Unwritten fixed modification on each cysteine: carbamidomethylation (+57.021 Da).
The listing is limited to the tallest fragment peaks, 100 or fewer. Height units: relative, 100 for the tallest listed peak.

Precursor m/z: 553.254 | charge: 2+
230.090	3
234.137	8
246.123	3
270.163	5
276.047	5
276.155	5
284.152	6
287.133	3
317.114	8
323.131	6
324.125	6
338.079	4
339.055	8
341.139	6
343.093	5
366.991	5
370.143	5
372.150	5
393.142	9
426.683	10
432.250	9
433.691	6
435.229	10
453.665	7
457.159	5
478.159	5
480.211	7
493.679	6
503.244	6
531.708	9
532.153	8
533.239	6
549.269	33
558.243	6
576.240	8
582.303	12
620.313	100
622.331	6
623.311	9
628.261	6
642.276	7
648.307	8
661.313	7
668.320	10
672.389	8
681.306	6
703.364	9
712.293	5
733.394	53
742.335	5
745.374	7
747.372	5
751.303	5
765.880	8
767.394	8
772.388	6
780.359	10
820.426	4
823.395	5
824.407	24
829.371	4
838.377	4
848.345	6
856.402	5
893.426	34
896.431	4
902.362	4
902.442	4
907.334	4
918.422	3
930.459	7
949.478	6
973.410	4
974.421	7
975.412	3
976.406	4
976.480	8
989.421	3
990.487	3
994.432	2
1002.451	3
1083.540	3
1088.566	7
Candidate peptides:
1. DPCIANPYR - 99%
Elemental formula: C47H72N14O15S
Matched intensity: 34%
Backbone bonds with an ion: 6 of 8
Source protein: Mucin-2 (Muc5b, E9Q5I3)
Position in protein: 1075-1083
Organism: Mus musculus
Order not fixed by the main ion series: P7-R9
Marked peaks: 620.313: y5+, 733.394: y6+, 893.426: y7+, 549.269: y4+, 435.229: y3+, 751.303: b7-NH3+, 990.487: y8+

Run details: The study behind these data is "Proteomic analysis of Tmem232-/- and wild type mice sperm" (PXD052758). This sample is of Mus musculus origin. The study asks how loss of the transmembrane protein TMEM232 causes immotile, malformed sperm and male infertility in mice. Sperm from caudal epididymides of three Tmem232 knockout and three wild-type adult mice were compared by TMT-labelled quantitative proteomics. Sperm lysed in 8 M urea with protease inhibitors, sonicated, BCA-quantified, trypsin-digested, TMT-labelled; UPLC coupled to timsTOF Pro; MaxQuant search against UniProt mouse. Sample conditions: material: sperm from caudal epididymis; time: 8 weeks old; multiplexed genotypes: Tmem232 knockout and wild type. Proteins were cut into peptides with trypsin. Instrument: timsTOF Pro. Fragments with a clear isotope pattern were recalculated as singly charged ions.